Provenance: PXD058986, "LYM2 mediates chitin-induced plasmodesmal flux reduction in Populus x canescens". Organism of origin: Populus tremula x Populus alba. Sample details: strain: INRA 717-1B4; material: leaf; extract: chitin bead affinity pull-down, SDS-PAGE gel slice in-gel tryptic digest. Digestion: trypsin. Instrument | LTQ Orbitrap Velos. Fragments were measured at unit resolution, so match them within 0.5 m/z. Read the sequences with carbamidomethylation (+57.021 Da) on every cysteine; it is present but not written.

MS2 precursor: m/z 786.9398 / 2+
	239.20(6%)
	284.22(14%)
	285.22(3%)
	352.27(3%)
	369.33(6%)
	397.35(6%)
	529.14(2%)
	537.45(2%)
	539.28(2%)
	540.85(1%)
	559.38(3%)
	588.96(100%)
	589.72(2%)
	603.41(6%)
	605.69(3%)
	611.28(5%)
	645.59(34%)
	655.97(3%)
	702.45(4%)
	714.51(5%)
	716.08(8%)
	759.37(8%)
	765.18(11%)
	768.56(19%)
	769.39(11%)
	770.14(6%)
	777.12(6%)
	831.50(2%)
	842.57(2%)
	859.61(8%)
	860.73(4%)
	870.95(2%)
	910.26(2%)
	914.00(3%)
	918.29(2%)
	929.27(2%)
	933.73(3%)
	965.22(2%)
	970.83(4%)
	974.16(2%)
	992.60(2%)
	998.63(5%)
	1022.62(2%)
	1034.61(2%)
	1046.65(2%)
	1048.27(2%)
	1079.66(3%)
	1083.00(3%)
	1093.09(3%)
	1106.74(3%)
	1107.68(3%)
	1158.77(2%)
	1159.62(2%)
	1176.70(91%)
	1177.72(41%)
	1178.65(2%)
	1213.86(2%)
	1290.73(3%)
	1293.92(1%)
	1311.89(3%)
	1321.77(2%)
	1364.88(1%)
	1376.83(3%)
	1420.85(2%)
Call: GLLLPGYQQELVSR
How sure: 99%
Calculated mass: 1571.8671 Da | Cleavages seen: 6 of 13 | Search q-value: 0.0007 | From protein: Uncharacterized protein (D5086_020141, A0ACC4BJ73)
Fragment ions:
	239.20(6%) [?]
	284.22(14%) [b3]
	285.22(3%) [?]
	352.27(3%) [?]
	369.33(6%) [a4]
	397.35(6%) [b4]
	529.14(2%) [?]
	537.45(2%) [?]
	539.28(2%) [?]
	540.85(1%) [?]
	559.38(3%) [?]
	588.96(100%) [y10^2]
	589.72(2%) [?]
	603.41(6%) [y5]
	605.69(3%) [?]
	611.28(5%) [?]
	645.59(34%) [y11^2]
	655.97(3%) [?]
	702.45(4%) [?]
	714.51(5%) [?]
	716.08(8%) [?]
	759.37(8%) [?]
	765.18(11%) [?]
	768.56(19%) [?]
	769.39(11%) [?]
	770.14(6%) [?]
	777.12(6%) [?]
	831.50(2%) [?]
	842.57(2%) [?]
	859.61(8%) [y7]
	860.73(4%) [y7 isotope]
	870.95(2%) [?]
	910.26(2%) [?]
	914.00(3%) [?]
	918.29(2%) [?]
	929.27(2%) [?]
	933.73(3%) [?]
	965.22(2%) [?]
	970.83(4%) [?]
	974.16(2%) [?]
	992.60(2%) [?]
	998.63(5%) [?]
	1022.62(2%) [?]
	1034.61(2%) [?]
	1046.65(2%) [?]
	1048.27(2%) [?]
	1079.66(3%) [y9]
	1083.00(3%) [?]
	1093.09(3%) [?]
	1106.74(3%) [?]
	1107.68(3%) [?]
	1158.77(2%) [?]
	1159.62(2%) [?]
	1176.70(91%) [y10]
	1177.72(41%) [y10 isotope]
	1178.65(2%) [?]
	1213.86(2%) [?]
	1290.73(3%) [?]
	1293.92(1%) [?]
	1311.89(3%) [b12]
	1321.77(2%) [?]
	1364.88(1%) [?]
	1376.83(3%) [?]
	1420.85(2%) [?]